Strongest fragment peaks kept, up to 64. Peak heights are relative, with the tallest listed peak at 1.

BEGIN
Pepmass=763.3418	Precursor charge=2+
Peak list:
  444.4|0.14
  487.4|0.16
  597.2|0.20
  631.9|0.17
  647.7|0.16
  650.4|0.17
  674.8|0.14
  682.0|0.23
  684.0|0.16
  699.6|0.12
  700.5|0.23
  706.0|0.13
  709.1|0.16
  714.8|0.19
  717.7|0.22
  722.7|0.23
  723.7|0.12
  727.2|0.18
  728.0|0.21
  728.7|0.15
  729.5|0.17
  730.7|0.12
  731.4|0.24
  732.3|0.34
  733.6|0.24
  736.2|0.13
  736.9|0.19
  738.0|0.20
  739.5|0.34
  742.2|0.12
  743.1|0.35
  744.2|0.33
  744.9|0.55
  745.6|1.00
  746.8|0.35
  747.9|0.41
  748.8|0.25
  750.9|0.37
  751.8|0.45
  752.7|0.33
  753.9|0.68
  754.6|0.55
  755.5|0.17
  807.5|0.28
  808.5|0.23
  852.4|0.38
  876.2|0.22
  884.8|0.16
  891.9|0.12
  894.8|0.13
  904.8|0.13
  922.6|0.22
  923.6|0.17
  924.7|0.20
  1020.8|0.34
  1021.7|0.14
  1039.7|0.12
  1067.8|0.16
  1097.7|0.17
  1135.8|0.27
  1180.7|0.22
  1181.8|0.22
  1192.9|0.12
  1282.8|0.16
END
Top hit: NEFDPATTYPQDK [confident]
Mods: none
Chemical formula: C67H96N16O25
Precursor mass error: -2.8 ppm
Precursor neutral mass: 1524.669 Da
Stretches of unproven order: N1-E2, P5-A6, P10-K13
Fragment assignments: y4 = 487.4, y5 = 650.4, y6 = 751.8, precursor-H2O++ = 754.6, y7 = 852.4, y9 = 1020.8, b9 = 1039.7, y10 = 1135.8, y11 = 1282.8

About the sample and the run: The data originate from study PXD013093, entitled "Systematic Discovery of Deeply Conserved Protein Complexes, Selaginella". The sample originates from Selaginella moellendorffii. Sample details: run type: fraction series; material: green tissue; extract: native protein extract, size exclusion chromatography; fraction: SEC fraction 12. Proteins were proteolysed with trypsin. Data were collected on Orbitrap Fusion Lumos. The fragment scans are low resolution (about ±0.5 m/z).